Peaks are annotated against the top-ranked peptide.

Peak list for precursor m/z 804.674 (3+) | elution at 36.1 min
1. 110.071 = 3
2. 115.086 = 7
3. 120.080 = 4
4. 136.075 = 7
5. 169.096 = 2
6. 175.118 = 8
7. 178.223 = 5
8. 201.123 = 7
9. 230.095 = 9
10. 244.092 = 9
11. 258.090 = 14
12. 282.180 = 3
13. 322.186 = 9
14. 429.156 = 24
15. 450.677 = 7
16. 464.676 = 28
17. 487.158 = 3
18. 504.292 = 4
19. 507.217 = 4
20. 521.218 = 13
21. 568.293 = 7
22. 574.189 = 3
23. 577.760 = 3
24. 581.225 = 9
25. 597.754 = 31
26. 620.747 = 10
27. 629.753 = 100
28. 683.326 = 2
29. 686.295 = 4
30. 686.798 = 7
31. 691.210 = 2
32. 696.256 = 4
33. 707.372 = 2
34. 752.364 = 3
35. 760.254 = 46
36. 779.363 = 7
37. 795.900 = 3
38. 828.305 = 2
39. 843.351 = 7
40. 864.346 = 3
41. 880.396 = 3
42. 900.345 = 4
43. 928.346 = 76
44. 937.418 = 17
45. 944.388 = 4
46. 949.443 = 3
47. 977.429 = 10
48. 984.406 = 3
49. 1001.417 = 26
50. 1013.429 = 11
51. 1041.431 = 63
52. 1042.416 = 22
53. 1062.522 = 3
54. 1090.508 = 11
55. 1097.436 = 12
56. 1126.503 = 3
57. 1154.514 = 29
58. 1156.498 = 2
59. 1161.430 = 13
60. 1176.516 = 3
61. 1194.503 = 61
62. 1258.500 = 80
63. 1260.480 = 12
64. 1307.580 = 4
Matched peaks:
175.118: y1 +R
322.186: y2 +F
568.293: y4 +M(+15.99)V
683.326: y5 +D
843.351: y6 +C(+57.02)
944.388: y7 +T
1001.417: y8 +G
1161.430: y9 +C(+57.02)
581.225: y9^2
1258.500: y10 +P
629.753: y10^2
686.295: y11^2 +L
487.158: b4
574.189: b5 +S
760.254: b7 +GE
429.156: b8^2 +P
928.346: b9 +A
464.676: b9^2
1041.431: b10 +L
521.218: b10^2
1154.514: b11 +L
577.760: b11^2
504.292: y4-CH4SO
880.396: y7-CH4SO
937.418: y8-CH4SO
1097.436: y9-CH4SO
1194.503: y10-CH4SO
597.754: y10-CH4SO^2
620.747: y10-H2O^2
1307.580: y11-CH4SO
696.256: b7-CH4SO
864.346: b9-CH4SO
977.429: b10-CH4SO
1090.508: b11-CH4SO
900.345: a9
1013.429: a10
1126.503: a11
169.096: int(PA)
230.095: int(PC(+57.02)-CO)
258.090: int(PC(+57.02))
282.180: int(PAL)
691.210: int(PC(+57.02)GTC(+57.02)D)
110.071: immonium H
120.080: immonium F
Rank 1: M(+15.99)DSHSGEPALLPC(+57.02)GTC(+57.02)DM(+15.99)VFR
Assignment confidence: firm
Not ruled out: none in contention
Mods: oxidation on M1, carbamidomethylation on C13, carbamidomethylation on C16 and oxidation on M18
Calculated mass: 2411.0014 Da
Cleavages seen: 15 of 20
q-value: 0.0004
Precursor neutral mass: 2411.000 Da

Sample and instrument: Conditions of this sample: run type: standard; material: synthetic tryptic peptide pool. Data were collected with HCD fragmentation on Orbitrap Fusion ETD. Source: synthetic peptides.